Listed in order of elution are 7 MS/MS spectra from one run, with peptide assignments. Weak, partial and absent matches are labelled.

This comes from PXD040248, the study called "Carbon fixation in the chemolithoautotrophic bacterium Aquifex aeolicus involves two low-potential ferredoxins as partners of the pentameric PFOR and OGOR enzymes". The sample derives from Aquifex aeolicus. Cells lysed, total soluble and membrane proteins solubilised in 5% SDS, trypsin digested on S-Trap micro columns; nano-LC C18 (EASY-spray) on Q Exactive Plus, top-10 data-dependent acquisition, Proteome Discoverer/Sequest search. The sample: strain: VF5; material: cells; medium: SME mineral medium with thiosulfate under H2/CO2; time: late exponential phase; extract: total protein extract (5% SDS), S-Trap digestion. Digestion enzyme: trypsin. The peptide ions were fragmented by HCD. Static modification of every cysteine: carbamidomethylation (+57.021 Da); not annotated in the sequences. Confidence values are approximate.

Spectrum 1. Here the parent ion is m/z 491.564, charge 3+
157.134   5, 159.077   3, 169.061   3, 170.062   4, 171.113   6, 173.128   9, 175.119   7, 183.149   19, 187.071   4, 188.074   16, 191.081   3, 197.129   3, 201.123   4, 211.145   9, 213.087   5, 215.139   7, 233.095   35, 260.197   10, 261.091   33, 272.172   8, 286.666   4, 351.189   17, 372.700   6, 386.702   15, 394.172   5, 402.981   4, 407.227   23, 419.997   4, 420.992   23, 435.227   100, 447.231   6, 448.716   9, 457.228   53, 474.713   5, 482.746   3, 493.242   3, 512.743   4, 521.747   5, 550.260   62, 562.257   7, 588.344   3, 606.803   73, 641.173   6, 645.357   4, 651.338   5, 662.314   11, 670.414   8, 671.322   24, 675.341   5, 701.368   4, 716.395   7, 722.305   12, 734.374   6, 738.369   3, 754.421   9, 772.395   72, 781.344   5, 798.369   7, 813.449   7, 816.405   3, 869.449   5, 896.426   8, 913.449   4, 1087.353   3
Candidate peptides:
1) MELGEPDESGRPR, probability 99%
Identified fragments: internal GE-CO = 159.077; internal GE-H2O = 169.061; internal LG = 171.113; y_1 = 175.119; internal GE = 187.071; internal PD = 213.087; a_2 = 233.095; b_2 = 261.091; y_2 = 272.172; y_5++ = 286.666; y_6++ = 351.189; y_8-NH3++ = 448.716; y_8++ = 457.228; y_9-H2O++ = 512.743; y_9++ = 521.747; y_10++ = 550.260; y_11++ = 606.803; y_12-H2O++ = 662.314; y_12++ = 671.322; y_6 = 701.368; y_8-NH3 = 896.426; y_8 = 913.449

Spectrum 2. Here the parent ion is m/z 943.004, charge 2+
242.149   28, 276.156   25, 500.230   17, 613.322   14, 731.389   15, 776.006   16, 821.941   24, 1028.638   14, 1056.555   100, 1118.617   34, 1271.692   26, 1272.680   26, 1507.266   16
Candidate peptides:
1) LQEELSKPEVIQDVEK selected as M+1, probability 90%
Identified fragments: b_2 = 242.149; y_2 = 276.156; b_4 = 500.230; b_5 = 613.322; y_6 = 731.389; y_14++ = 821.941; y_9 = 1056.555; y_11 = 1271.692

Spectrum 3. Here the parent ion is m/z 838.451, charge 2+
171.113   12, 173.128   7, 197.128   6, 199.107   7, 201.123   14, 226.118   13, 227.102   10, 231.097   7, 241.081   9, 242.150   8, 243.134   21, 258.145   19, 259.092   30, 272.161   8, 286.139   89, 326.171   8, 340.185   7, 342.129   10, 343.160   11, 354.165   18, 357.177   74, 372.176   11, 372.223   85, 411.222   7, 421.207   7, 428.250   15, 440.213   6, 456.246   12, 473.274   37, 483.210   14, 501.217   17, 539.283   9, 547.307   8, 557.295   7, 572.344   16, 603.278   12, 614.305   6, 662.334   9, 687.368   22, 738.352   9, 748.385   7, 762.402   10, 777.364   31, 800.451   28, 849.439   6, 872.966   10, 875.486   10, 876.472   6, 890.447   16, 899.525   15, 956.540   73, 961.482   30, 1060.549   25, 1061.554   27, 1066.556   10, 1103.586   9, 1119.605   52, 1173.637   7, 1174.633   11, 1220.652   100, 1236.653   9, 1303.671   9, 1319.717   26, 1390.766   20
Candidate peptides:
1) N[Deamidated]GIAVTYGVLDVTPQK, probability 95%
Identified fragments: internal GI = 171.113; internal VT-CO = 173.128; internal TP = 199.107; internal VT = 201.123; internal PQ = 226.118; internal GIA = 242.150; a_3 = 258.145; internal AVT = 272.161; b_3 = 286.139; b_4 = 357.177; y_3 = 372.223; internal VTYG = 421.207; a_5 = 428.250; b_5 = 456.246; y_4 = 473.274; b_6-H2O = 539.283; b_6 = 557.295; y_5 = 572.344; y_6 = 687.368; y_7 = 800.451; y_8 = 899.525; y_9 = 956.540; y_10 = 1119.605; y_11 = 1220.652; y_12 = 1319.717; y_13 = 1390.766

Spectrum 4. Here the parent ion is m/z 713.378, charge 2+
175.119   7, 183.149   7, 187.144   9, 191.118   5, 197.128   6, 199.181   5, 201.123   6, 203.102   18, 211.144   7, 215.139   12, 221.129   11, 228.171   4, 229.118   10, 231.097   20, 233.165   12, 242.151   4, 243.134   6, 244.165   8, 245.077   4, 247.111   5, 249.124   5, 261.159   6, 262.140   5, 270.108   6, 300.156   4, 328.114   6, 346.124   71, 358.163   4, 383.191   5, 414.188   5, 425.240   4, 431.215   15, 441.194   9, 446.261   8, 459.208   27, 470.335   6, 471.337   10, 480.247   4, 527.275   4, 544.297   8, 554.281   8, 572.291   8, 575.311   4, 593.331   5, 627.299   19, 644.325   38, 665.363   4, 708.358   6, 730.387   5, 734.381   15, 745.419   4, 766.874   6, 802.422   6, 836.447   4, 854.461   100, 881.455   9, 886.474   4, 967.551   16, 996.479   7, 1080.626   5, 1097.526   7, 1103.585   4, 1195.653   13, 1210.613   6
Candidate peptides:
1) LTLTDFPEGIYR selected as M+1, probability 90%
Identified fragments: y_1 = 175.119; a_2 = 187.144; b_2-H2O = 197.128; b_2 = 215.139; b_5 = 544.297; y_6 = 734.381; y_7 = 881.455; y_8 = 996.479; y_9 = 1097.526; y_10 = 1210.613

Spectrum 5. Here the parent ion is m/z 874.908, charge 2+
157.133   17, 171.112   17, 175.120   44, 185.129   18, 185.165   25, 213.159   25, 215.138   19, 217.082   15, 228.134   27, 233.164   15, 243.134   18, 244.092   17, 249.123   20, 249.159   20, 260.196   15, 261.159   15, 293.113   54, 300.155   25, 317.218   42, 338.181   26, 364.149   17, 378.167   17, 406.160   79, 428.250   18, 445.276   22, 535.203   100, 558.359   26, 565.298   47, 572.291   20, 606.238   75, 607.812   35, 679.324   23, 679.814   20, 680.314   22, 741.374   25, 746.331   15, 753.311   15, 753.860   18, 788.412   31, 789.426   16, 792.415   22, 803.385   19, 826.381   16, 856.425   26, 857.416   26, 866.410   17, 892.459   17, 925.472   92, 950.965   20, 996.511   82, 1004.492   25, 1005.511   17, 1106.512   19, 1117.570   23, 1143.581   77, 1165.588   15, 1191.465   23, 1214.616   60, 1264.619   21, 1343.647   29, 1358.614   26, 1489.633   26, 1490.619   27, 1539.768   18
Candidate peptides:
1) [Formyl]-DVYEAFAHDDIQGLK, probability 90%
Identified fragments: internal GL = 171.112; y_2 = 260.196; internal YE = 293.113; y_3 = 317.218; internal YEA = 364.149; a_3 = 378.167; b_3 = 406.160; y_4-NH3 = 428.250; y_4 = 445.276; b_4 = 535.203; y_5 = 558.359; y_10++ = 572.291; b_5 = 606.238; y_11++ = 607.812; b_6 = 753.311; y_13++ = 753.860; y_7 = 788.412; y_8 = 925.472; y_9 = 996.511; y_10 = 1143.581; b_10 = 1191.465; y_11 = 1214.616; y_12 = 1343.647; b_13 = 1489.633

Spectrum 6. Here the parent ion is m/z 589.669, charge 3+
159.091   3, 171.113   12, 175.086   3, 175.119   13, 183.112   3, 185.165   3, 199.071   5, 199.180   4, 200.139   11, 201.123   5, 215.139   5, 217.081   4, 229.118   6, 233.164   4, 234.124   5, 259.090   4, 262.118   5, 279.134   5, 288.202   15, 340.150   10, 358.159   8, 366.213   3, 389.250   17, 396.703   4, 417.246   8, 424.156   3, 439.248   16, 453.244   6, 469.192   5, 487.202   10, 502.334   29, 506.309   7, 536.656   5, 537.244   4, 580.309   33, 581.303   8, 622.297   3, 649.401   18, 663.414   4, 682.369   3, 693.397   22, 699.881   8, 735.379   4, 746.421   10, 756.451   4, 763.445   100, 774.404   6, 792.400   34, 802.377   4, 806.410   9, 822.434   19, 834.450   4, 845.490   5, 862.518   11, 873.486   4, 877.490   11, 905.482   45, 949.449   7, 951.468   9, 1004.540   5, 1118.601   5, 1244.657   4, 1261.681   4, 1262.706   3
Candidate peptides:
1) VAVVHN[Deamidated]GNLVNFLTLR, probability 75%
2) VAVVHNGN[Deamidated]LVNFLTLR, probability 20%
Same sequence; the site is what is uncertain.
Identified fragments (best match): b_2 = 171.113; y_1 = 175.119; internal LT = 215.139; internal NF-CO = 234.124; internal NF = 262.118; y_2 = 288.202; y_3 = 389.250; b_8++ = 396.703; internal HN[Deamidated]GN = 424.156; b_9++ = 453.244; y_4 = 502.334; b_5 = 506.309; y_5 = 649.401; y_12++ = 699.881; y_6-NH3 = 746.421; y_6 = 763.445; b_8 = 792.400; y_7-NH3 = 845.490; y_7 = 862.518; a_9 = 877.490; b_9 = 905.482; b_10 = 1004.540; b_11 = 1118.601; y_11-NH3 = 1244.657; y_11 = 1261.681

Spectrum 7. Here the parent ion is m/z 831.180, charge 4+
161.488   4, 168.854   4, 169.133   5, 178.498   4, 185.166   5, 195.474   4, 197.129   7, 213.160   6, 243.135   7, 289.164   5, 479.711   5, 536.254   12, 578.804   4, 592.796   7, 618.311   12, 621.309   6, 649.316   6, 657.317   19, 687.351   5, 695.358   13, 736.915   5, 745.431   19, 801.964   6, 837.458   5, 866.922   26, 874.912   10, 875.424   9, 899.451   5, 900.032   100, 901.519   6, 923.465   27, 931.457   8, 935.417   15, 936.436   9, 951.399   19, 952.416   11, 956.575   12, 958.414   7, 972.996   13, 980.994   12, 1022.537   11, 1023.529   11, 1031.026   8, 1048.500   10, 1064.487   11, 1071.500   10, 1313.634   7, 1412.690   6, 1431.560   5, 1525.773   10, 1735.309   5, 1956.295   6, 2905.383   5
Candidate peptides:
1) HEDTIVQRPAEIPMDLVVLVLGM[Oxidation]EPSEGTK selected as M+2, probability 80%
2) HEDTIVQRPAEIPM[Oxidation]DLVVLVLGMEPSEGTK selected as M+2, probability 10%
Same sequence; the site is what is uncertain.
Identified fragments (best match): y_6 = 618.311; b_12++ = 695.358; b_15++ = 866.922; b_16++ = 923.465; y_9 = 951.399; b_17++ = 972.996; b_18++ = 1022.537; y_10 = 1064.487